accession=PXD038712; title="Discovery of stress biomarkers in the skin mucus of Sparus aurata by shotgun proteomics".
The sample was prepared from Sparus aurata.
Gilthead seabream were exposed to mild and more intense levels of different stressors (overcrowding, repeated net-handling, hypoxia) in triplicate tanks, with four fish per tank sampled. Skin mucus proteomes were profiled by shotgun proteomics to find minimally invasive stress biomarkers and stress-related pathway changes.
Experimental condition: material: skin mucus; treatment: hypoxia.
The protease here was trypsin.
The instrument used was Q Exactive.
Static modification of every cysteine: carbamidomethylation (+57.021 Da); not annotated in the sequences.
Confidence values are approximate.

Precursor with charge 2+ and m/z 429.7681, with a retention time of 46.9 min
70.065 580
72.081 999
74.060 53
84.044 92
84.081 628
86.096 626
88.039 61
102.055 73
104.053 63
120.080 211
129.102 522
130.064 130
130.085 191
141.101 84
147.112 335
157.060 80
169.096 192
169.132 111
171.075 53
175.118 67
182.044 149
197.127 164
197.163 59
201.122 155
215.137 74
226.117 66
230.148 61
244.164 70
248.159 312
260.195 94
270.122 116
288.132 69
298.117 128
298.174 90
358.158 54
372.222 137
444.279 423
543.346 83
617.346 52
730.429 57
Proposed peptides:
1. KIEDLLK | 50%
2. KLELDLK | 30%
3. KDIELIK | 15%
The evidence is split between these peptides.
Observed mass: 857.522 Da
Peak identities, taking the likeliest candidate: {"84.044": "immonium E-H2O", "84.081": "immonium K-NH3", "86.096": "immonium L/I", "88.039": "immonium D", "102.055": "immonium E", "129.102": "y1-H2O", "130.085": "y1-NH3", "147.112": "y1", "260.195": "y2", "617.346": "y5", "730.429": "y6"}